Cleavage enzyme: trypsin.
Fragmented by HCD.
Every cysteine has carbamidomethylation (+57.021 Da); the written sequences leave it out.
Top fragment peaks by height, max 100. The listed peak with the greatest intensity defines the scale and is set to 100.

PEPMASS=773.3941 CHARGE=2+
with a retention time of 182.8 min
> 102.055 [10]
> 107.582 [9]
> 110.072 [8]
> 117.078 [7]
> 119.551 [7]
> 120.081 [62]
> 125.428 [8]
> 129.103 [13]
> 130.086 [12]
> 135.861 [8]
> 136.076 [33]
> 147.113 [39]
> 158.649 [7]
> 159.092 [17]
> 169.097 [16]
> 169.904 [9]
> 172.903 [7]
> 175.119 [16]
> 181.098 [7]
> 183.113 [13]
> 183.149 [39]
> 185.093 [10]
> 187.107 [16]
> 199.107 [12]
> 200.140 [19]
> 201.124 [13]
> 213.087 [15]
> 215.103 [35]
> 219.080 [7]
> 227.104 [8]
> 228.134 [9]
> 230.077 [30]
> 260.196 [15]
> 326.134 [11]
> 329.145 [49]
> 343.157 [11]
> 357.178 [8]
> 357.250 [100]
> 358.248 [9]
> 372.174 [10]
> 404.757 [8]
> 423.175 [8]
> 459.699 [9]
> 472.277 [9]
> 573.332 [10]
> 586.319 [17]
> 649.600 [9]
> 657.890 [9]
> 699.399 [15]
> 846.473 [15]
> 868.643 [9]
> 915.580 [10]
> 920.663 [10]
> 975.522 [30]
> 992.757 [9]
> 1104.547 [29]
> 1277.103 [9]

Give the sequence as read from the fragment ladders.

The precursor ion at m/z 773.3941 carries charge 2+, so its neutral mass is 1544.774 Da.

y ions, from the C-terminus, starting at water plus a proton (19.018):
y1 147.113: +128.095 = K
y2 260.196: +113.083 = L/I
y3 357.250: +97.054 = P
y4 472.277: +115.027 = D
y5 586.319: +114.042 = N
y6 699.399: +113.080 = L/I
y7 846.473: +147.074 = F
y8 975.522: +129.049 = E
y9 1104.547: +129.025 = E
Between the last y ion and the whole peptide (MH+): 441.23 = a gap of unknown composition

Series: b; read from: N-terminus; start: a proton (1.007):
b2 215.103: +214.096 = a gap consistent with D + V
b3 329.145: +114.042 = N

Given the precursor mass, the b ion at 329.145 and the y ion at 1104.547 break bonds that are 113.10 apart: L/I

Sequence with mass gaps: <214.096>NLEEFLNDPLK. Any L could be I.

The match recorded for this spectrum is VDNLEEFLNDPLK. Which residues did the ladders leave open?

214.096 Da is VD, whose residues add up to 214.095.
Calculated mass 1544.772 Da; observed 1544.774 Da.

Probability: 0.99
Matched peaks:
357.250  y3
120.081  imm F
329.145  b3
147.113  y1
215.103  b2
975.522  y8
230.077  internal DN
1104.547  y9
200.140  internal NL-CO
586.319  y5
187.107  a2
699.399  y6
213.087  internal DP
846.473  y7
260.196  y2
129.103  y1-H2O
130.086  y1-NH3
102.055  imm E
372.174  internal LEE
185.093  internal DP-CO
472.277  y4
228.134  internal NL
357.178  internal NLE